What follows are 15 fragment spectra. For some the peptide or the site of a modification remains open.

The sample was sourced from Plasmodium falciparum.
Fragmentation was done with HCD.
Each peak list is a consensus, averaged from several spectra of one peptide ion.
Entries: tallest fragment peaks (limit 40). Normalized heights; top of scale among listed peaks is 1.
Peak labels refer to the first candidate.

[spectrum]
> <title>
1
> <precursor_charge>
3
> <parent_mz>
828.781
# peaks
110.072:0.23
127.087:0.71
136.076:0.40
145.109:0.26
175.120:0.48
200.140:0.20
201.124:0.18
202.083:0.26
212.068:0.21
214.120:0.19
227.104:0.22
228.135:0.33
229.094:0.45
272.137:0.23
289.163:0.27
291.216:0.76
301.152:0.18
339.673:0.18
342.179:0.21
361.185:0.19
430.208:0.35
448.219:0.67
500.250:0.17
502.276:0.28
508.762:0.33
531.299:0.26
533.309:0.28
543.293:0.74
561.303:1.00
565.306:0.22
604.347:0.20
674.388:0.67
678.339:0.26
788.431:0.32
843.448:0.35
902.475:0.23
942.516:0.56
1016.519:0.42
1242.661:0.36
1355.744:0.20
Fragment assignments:
ion	m/z
y1+	175.120
y2+	289.163
y4+	502.276
y7+	843.448
y8+	942.516
y12+	1355.744
b2+	361.185
b3+	448.219
b4+	561.303
b5+	674.388
b6+	788.431
b7+	902.475
b8+	1016.519
y2-NH3+	272.137
b3-H2O+	430.208
b4-H2O+	543.293
a4+	533.309
precursor++	1242.661
int(IN-CO)	200.140
int(SI)	201.124
int(SN)	202.083
int(NV)	214.120
int(IN)	228.135
int(NN)	229.094
int(SNV)	301.152
int(INN)	342.179
whole tag	145.109
Rank 1: (+144.10)-SESIINNNIISNVVNNLNVNR, very high, 99%

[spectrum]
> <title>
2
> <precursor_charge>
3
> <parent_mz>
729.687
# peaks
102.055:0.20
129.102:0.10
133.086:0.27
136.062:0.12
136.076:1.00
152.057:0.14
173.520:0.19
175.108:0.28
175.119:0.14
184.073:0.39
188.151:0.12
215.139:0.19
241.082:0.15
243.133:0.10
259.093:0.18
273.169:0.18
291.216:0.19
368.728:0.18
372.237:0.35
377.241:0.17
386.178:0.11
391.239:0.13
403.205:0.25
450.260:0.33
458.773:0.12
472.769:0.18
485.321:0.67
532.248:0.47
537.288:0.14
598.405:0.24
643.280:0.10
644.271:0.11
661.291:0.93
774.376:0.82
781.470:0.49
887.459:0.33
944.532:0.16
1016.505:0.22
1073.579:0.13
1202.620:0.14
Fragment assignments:
ion	m/z
y1+	175.119
y3+	403.205
y4+	532.248
y5+	661.291
y6+	774.376
y7+	887.459
y8+	1016.505
b1+	273.169
b2+	372.237
b3+	485.321
b4+	598.405
y3-NH3+	386.178
y5-H2O+	643.280
b6-H3PO4+	781.470
b7-H3PO4+	944.532
b8-H3PO4+	1073.579
b9-H3PO4+	1202.620
int(EL-CO)	215.139
int(EE-H2O)	241.082
int(EL)	243.133
int(EE)	259.093
Imm-E	102.055
Imm-Y	136.076
Rank 1: (+144.10)-QVLLS(+79.97)NYEELLEENNR, very high, 99%

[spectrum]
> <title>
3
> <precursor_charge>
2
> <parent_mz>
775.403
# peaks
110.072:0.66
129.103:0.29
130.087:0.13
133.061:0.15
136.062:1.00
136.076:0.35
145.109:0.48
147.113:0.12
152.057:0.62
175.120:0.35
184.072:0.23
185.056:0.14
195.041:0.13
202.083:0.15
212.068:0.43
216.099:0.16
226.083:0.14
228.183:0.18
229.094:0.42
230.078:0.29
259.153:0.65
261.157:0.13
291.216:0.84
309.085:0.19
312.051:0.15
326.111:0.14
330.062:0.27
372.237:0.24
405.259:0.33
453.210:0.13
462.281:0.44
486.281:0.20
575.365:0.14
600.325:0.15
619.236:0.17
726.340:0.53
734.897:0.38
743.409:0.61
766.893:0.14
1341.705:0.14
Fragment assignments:
ion	m/z
y1+	291.216
y2+	405.259
y3+	462.281
y4+	575.365
b1+	259.153
b2+	372.237
b3+	486.281
b4+	600.325
precursor-CH4SO++	743.409
precursor-NH3++	766.893
whole tag	145.109
Rank 1: (+144.10)-NINNNM(+15.99)NIGNK(+144.10), very high, 99%

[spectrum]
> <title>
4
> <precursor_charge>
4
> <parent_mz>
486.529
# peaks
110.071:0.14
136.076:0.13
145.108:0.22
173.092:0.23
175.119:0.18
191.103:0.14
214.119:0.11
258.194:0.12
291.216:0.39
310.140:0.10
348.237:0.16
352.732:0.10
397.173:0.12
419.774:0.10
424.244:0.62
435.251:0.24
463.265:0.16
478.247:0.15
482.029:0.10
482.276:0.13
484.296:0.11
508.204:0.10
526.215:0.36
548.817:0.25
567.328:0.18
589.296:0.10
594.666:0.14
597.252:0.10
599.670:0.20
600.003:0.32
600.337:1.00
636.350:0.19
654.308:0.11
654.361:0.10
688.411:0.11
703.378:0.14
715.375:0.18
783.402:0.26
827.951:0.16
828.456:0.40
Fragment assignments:
ion	m/z
y1+	291.216
y4++	419.774
y5++	484.296
y6++	548.817
b5++	424.244
precursor-H2O++++	482.029
precursor-NH3++++	482.276
whole tag	145.108
Rank 1: (+144.10)-SEK(+144.10)VDEEQFK(+144.10)K(+144.10), high, 90%

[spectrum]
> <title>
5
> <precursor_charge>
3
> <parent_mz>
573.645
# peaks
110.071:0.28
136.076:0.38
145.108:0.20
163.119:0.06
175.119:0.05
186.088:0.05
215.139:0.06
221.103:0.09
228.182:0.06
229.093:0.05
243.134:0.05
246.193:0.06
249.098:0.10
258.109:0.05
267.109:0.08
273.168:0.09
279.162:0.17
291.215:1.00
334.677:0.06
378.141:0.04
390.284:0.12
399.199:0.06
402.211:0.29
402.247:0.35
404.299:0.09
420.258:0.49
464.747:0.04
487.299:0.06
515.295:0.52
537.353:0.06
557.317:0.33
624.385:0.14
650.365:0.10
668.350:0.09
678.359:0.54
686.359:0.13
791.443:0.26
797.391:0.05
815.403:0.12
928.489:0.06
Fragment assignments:
ion	m/z
y1+	291.215
y2+	420.258
y3+	557.317
y3++	279.162
y4+	686.359
y5+	815.403
y6+	928.489
y6++	464.747
b1+	273.168
b2+	402.211
b3+	515.295
b4+	678.359
b5+	791.443
y2-H2O+	402.247
y4-H2O+	668.350
y4-H2O++	334.677
y5-H2O+	797.391
y5-H2O++	399.199
a3+	487.299
a4+	650.365
int(EI-CO)	215.139
int(EI)	243.134
int(EH-H2O)	249.098
int(EH)	267.109
Imm-H	110.071
Imm-Y	136.076
whole tag	145.108
Rank 1: (+144.10)-QEIYLLEEHEK(+144.10), very high, 99%

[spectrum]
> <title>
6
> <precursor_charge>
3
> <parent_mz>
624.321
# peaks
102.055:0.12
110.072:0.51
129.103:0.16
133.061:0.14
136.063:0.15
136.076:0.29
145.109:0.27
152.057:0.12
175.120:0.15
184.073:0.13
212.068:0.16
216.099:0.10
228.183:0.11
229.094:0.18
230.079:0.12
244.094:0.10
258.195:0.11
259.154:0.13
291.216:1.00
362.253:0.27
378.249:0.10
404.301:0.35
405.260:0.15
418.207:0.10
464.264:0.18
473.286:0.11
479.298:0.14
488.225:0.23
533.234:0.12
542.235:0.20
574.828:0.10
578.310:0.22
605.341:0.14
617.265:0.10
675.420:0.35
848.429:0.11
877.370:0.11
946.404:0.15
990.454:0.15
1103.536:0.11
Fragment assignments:
ion	m/z
y1+	291.216
y2+	378.249
y3+	479.298
y5+	675.420
b1+	259.154
b7+	946.404
b8++	542.235
b8-H2O++	533.234
Imm-E	102.055
Imm-H	110.072
whole tag	145.109
Rank 1: (+144.10)-NESNNNEHLPVTSK(+144.10), very high, 99%

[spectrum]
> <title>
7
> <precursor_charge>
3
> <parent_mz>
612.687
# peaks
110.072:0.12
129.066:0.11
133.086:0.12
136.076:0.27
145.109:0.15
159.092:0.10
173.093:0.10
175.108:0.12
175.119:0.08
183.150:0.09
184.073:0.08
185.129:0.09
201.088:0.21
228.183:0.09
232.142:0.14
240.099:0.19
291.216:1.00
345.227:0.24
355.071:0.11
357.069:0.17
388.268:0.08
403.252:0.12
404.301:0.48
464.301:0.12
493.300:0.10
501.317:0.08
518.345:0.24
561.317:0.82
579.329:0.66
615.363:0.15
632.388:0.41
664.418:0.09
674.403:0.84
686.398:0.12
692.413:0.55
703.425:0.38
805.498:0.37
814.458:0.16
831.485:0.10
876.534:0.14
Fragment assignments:
ion	m/z
y1+	291.216
y2+	404.301
y3+	518.345
y4+	632.388
y5+	703.425
y6+	831.485
b1+	232.142
b2+	345.227
b4+	579.329
b5+	692.413
b6+	805.498
b7+	876.534
y3-NH3+	501.317
y4-NH3+	615.363
y5-NH3+	686.398
y6-NH3+	814.458
b4-H2O+	561.317
b5-H2O+	674.403
a3+	464.301
a5+	664.418
int(AE-CO)	173.093
int(LA)	185.129
int(AE)	201.088
whole tag	145.109
Rank 1: (+144.10)-SIFSILAEQANNLK(+144.10), very high, 99%

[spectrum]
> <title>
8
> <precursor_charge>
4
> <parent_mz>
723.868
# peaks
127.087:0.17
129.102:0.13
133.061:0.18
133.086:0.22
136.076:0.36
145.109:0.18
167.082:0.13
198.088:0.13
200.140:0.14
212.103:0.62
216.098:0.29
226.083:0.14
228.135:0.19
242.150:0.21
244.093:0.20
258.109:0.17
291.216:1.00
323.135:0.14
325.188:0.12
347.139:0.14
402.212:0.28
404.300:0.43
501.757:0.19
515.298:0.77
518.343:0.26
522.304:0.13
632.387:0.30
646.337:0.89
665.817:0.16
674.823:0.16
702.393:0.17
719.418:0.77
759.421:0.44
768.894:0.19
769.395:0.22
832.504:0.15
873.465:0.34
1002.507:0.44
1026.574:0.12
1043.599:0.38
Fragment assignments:
ion	m/z
y1+	291.216
y2+	404.300
y3+	518.343
y4+	632.387
y5+	719.418
y6+	832.504
y8+	1043.599
y8++	522.304
b2+	402.212
b3+	515.298
b4+	646.337
b5+	759.421
b6+	873.465
b7+	1002.507
y5-NH3+	702.393
y8-NH3+	1026.574
int(NT-H2O)	198.088
int(LN-CO)	200.140
int(PN)	212.103
int(NT)	216.098
int(NE-H2O)	226.083
int(LN)	228.135
int(LQ)	242.150
int(NE)	244.093
int(QE)	258.109
int(PNI)	325.188
int(MNT)	347.139
whole tag	145.109
Rank 1: (+144.10)-QELMLNEMNTMLQEPNISNNLK(+144.10), very high, 99%

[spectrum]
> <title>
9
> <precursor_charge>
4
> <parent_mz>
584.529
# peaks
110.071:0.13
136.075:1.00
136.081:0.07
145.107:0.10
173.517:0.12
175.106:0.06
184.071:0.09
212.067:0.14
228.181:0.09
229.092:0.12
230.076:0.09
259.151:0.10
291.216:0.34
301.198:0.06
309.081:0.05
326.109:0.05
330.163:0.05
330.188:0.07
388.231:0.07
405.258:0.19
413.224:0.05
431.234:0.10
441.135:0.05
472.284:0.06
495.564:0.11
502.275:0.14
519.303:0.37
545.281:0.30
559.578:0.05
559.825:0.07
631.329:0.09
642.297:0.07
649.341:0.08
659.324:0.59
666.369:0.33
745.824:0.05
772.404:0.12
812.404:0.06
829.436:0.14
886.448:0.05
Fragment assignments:
ion	m/z
y1+	291.216
y2+	405.258
y3+	519.303
y4+	666.369
y5+	829.436
b1+	259.151
b2+	330.188
b3+	431.234
b4+	545.281
b5+	659.324
b6+	772.404
b7+	886.448
y2-NH3+	388.231
y3-NH3+	502.275
y4-NH3+	649.341
y5-NH3+	812.404
b3-H2O+	413.224
b5-NH3+	642.297
a5+	631.329
int(NN)	229.092
int(ND)	230.076
Imm-Y	136.075
whole tag	145.107
Rank 1: (+144.10)-NATNNINNNDNYYFNNK(+144.10), very high, 99%

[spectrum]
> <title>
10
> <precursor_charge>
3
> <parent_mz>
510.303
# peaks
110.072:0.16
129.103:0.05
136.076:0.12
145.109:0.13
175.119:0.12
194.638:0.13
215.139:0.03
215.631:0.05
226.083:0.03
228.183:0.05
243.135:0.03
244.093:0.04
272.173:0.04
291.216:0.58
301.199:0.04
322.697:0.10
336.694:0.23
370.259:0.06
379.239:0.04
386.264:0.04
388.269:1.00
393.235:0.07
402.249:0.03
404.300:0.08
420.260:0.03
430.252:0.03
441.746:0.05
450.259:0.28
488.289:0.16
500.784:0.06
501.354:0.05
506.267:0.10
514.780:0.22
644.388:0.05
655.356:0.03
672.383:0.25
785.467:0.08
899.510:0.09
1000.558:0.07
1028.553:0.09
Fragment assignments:
ion	m/z
y1+	291.216
y2+	388.269
y2++	194.638
y3+	501.354
b2+	430.252
b2++	215.631
b3++	272.173
b4+	672.383
b4++	336.694
b5+	785.467
b5++	393.235
b6+	899.510
b6++	450.259
b7+	1028.553
b7++	514.780
y2-H2O+	370.259
y6-H2O++	420.260
b4-NH3+	655.356
b6-NH3++	441.746
b7-NH3++	506.267
a4+	644.388
a7+	1000.558
int(EL-CO)	215.139
int(NE-H2O)	226.083
int(EL)	243.135
int(NE)	244.093
whole tag	145.109
Rank 1: (+144.10)-RELEINELPK(+144.10), very high, 99%

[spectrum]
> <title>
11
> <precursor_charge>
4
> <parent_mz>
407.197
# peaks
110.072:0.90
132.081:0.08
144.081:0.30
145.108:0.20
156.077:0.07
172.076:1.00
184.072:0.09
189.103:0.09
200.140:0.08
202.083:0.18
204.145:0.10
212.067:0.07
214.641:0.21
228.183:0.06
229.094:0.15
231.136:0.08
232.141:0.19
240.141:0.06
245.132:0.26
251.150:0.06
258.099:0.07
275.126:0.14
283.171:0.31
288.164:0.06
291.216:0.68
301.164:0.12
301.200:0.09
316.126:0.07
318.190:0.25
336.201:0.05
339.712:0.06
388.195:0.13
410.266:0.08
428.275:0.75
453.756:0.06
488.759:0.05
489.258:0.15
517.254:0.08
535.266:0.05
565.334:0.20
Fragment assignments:
ion	m/z
y1+	291.216
y2+	428.275
y2++	214.641
y3+	565.334
y3++	283.171
y4++	339.712
y6++	453.756
b1+	232.141
y2-H2O+	410.266
y7-NH3++	488.759
b2-H3PO4+	301.164
b3-H3PO4+	388.195
b4-H3PO4+	535.266
a1+	204.145
int(SN-H2O)	184.072
int(SN)	202.083
int(NN)	229.094
int(IH)	251.150
int(HH)	275.126
int(SNN)	316.126
Imm-H	110.072
whole tag	145.108
Rank 1: (+144.10)-SS(+79.97)SFSNNIHHK(+144.10), low, 60%; or (+144.10)-SSS(+79.97)FSNNIHHK(+144.10), very low, 20%; or (+144.10)-SSSFS(+79.97)NNIHHK(+144.10), very low, 10%
The site of the modification is ambiguous.

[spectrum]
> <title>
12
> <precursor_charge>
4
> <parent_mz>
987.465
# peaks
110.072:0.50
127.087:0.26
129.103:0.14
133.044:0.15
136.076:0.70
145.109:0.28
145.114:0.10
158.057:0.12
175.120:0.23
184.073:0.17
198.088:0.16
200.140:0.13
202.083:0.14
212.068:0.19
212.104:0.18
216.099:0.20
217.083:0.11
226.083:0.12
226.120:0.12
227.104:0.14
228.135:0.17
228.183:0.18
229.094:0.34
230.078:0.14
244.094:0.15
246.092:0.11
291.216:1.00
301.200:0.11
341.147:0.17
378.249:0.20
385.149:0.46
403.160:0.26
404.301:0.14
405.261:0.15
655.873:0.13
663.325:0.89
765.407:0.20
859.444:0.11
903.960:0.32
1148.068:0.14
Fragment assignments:
ion	m/z
y1+	175.120
y5+	663.325
b10++	765.407
b12++	903.960
int(PEN)	341.147
Imm-H	110.072
Imm-Y	136.076
whole tag	145.109
Rank 1: (+144.10)-NIHEQNK(+144.10)YVDYNMYEQPENMNLIDPNNYR, low, 60%; or another sequence or form, low, 40%

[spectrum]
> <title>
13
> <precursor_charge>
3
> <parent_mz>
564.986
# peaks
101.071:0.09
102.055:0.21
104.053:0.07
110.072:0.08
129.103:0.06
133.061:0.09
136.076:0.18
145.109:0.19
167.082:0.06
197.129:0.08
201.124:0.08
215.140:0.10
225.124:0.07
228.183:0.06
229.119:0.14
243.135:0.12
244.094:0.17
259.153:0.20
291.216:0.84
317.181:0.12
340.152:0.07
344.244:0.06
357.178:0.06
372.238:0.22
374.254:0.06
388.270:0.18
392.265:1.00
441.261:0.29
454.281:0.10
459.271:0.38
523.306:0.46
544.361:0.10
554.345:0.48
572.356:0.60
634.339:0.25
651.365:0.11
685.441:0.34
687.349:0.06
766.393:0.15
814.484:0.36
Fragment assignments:
ion	m/z
y1+	291.216
y2+	392.265
y3+	523.306
y4+	651.365
y5+	766.393
b1+	259.153
b2+	372.238
b3+	459.271
b4+	572.356
b5+	685.441
b6+	814.484
y2-H2O+	374.254
y4-NH3+	634.339
y4-H2O++	317.181
b3-H2O+	441.261
b4-H2O+	554.345
a2+	344.244
a4+	544.361
int(IS)	201.124
int(LE-CO)	215.140
int(LE-H2O)	225.124
int(LD)	229.119
int(LE)	243.135
int(DQ)	244.094
int(LDQ)	357.178
Imm-Q	101.071
Imm-E	102.055
Imm-M	104.053
whole tag	145.109
Rank 1: (+144.10)-NISLLELDQMTK(+144.10), very high, 99%

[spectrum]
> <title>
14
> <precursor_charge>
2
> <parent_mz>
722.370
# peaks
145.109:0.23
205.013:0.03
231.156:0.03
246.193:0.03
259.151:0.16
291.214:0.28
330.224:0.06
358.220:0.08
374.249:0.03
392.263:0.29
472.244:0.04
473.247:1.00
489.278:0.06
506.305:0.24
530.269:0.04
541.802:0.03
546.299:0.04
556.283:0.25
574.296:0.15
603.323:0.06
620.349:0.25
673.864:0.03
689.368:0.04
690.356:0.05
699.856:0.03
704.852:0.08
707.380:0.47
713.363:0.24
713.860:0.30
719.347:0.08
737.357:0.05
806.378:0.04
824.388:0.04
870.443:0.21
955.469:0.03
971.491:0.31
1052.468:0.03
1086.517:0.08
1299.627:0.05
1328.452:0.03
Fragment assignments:
ion	m/z
y1+	291.214
y2+	392.263
y3+	506.305
y4+	620.349
y5+	707.380
y6+	870.443
y7+	971.491
y8+	1086.517
b1+	259.151
b2+	358.220
b3+	473.247
b4+	574.296
b5+	737.357
b6+	824.388
b8+	1052.468
y2-H2O+	374.249
y3-NH3+	489.278
y4-NH3+	603.323
y5-H2O+	689.368
y5-NH3+	690.356
b4-H2O+	556.283
b5-H2O+	719.347
b6-H2O+	806.378
a1+	231.156
a2+	330.224
a4+	546.299
precursor-H2O++	713.363
precursor-NH3++	713.860
whole tag	145.109
Rank 1: (+144.10)-NVDTYSNNTK(+144.10), very high, 99%

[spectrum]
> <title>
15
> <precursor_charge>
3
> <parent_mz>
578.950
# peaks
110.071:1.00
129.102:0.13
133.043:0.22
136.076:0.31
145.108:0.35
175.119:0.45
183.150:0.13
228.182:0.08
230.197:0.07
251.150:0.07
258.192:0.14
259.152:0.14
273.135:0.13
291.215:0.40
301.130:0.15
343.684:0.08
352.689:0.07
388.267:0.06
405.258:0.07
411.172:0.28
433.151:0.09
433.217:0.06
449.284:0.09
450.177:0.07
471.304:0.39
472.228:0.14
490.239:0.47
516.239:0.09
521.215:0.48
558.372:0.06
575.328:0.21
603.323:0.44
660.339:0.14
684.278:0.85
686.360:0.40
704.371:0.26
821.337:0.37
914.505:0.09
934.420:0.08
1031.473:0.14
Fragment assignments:
ion	m/z
y1+	175.119
y3+	450.177
y4+	521.215
y5+	684.278
y6+	821.337
y6++	411.172
y7+	934.420
y8+	1031.473
y8++	516.239
b1+	259.152
b3+	433.217
b4+	490.239
b5+	603.323
b6+	704.371
b8+	914.505
y3-NH3+	433.151
b4-H2O+	472.228
b6-H2O+	686.360
a5+	575.328
int(LH)	251.150
int(HY-CO)	273.135
int(HY)	301.130
Imm-H	110.071
Imm-C(cam)	133.043
Imm-Y	136.076
whole tag	145.108
Rank 1: (+144.10)-NSSGLTPLHYAC(+57.02)DR, very high, 99%